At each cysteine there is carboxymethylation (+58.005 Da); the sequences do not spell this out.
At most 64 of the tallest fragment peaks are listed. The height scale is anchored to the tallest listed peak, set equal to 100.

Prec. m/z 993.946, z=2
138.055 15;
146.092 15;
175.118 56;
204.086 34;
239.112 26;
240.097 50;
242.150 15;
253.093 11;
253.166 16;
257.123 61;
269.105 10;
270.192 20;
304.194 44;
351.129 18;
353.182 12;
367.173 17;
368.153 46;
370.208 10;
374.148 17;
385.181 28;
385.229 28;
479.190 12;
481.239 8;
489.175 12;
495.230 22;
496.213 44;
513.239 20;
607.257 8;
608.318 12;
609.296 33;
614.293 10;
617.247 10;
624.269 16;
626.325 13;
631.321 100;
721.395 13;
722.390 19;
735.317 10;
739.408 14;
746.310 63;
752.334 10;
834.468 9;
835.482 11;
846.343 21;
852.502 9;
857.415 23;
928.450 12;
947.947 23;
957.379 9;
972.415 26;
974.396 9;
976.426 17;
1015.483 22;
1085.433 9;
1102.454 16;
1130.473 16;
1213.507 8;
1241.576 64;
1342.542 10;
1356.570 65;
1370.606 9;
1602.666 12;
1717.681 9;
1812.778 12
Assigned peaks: 175.118 (y1), 631.321 (y5), 857.415 (y7), 928.450 (y8), 1015.483 (y9), 1241.576 (y11), 1602.666 (y14), 270.192 (b2), 746.310 (b6), 1130.473 (b10), 1356.570 (b12), 1812.778 (b16), 614.293 (y5-NH3), 253.166 (b2-NH3)
ID: LRDACEPESAPEPCVVR
Estimated probability: 99%
Modified residues: only the fixed ones
Calculated mass: 1985.8823 Da
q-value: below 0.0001
From protein: Bassoon presynaptic cytomatrix protein (BSN, F6T4B8)
Position in protein: 2567-2583
Taxon: Callithrix jacchus

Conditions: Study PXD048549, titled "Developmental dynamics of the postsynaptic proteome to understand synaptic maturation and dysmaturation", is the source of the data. Organisms in this study: Callithrix jacchus and Mus musculus. Sample conditions: health: normal; time: adult; extract: postsynaptic density fraction. Cleaved with trypsin. Acquisition: HCD on Q Exactive HF-X.